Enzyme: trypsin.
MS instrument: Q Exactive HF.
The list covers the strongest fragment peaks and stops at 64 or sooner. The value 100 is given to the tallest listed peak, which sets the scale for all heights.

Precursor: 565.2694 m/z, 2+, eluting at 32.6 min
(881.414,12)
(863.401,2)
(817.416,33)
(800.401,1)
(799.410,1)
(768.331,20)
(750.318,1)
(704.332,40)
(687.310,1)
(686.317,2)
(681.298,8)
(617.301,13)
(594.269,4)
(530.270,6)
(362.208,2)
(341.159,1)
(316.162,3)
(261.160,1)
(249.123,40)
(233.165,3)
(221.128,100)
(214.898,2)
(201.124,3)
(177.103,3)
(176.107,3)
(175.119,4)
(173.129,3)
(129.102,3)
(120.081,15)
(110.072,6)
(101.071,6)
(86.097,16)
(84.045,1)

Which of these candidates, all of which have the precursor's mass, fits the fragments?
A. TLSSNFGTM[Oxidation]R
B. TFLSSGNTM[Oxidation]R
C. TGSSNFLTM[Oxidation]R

Choose B, TFLSSGNTM[Oxidation]R.

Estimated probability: 99%
Matched peaks: 175.119 y1; 594.269 y5; 681.298 y6; 768.331 y7; 881.414 y8; 249.123 b2; 362.208 b3; 530.270 y5-CH4SO; 617.301 y6-CH4SO; 704.332 y7-CH4SO; 750.318 y7-H2O; 817.416 y8-CH4SO; 863.401 y8-H2O; 221.128 a2; 173.129 int(LS-CO); 201.124 int(LS); 233.165 int(FL-CO); 261.160 int(FL); 86.097 immonium L/I; 120.081 immonium F